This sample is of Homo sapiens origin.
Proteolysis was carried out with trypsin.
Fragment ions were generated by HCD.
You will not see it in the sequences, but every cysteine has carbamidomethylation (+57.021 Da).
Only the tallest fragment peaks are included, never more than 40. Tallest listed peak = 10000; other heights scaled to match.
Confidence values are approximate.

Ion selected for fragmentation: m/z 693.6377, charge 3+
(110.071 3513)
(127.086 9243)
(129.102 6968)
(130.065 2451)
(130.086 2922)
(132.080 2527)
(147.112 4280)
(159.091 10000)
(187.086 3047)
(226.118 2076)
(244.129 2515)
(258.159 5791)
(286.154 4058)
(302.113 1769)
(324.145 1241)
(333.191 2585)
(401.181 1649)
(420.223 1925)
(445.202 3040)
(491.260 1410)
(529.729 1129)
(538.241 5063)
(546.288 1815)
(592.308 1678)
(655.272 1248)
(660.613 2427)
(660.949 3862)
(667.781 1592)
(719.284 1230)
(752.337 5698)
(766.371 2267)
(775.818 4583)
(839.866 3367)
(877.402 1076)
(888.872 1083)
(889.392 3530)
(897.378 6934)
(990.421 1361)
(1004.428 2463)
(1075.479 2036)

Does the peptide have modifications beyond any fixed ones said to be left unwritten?
Modifications to report: none.

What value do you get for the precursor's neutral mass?
Result 2077.891 Da; calc: (m/z − 1.00728) × 3.

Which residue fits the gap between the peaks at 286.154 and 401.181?
The match is aspartate (D): gap 115.027, residue mass 115.027.

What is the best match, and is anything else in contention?
VWDKSESGDWHCTASWK
Match confidence: very strong

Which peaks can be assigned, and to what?
147.112: y1 | 333.191: y2 | 420.223: y3 | 491.260: y4 | 592.308: y5 | 752.337: y6 | 1075.479: y8 | 538.241: y8++ | 667.781: y11++ | 775.818: y13++ | 839.866: y14++ | 897.378: y15++ | 990.421: y16++ | 660.613: y16+++ | 286.154: b2 | 401.181: b3 | 445.202: b8++ | 1004.428: b9 | 129.102: y1-H2O | 130.086: y1-NH3 | 529.729: y8-NH3++ | 888.872: y15-NH3++ | 258.159: a2 | 244.129: internal DK | 302.113: internal WD | 324.145: internal WH | 110.071: imm(H) | 159.091: imm(W) | 660.949: y16+++ M+1